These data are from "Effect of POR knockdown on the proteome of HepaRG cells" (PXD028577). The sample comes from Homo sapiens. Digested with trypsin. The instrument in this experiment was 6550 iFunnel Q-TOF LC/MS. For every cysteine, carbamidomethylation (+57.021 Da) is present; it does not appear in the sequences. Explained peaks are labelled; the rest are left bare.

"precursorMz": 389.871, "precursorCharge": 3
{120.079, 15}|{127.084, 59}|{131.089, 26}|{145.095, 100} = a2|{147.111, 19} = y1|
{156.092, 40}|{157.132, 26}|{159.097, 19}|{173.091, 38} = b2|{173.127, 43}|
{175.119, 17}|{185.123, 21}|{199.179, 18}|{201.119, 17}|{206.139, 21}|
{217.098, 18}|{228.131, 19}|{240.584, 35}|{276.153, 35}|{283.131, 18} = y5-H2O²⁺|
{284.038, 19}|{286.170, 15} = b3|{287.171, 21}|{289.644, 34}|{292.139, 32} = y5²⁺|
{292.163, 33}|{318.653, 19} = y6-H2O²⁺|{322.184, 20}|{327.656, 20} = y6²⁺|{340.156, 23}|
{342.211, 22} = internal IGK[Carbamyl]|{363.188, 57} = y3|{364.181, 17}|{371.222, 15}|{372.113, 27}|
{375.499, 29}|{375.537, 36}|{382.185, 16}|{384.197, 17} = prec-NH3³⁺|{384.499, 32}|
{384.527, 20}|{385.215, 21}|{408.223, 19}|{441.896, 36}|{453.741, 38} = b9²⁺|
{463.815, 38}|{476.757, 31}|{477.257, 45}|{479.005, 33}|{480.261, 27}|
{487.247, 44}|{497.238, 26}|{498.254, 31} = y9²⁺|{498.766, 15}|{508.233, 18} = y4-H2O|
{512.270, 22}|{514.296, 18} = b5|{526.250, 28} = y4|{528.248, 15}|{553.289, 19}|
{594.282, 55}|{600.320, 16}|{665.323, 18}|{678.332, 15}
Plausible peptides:
- TAIGK[Carbamyl]AGYTDK (85%)
PTMs: carbamylation on K5; Bonds covered: 8 of 10; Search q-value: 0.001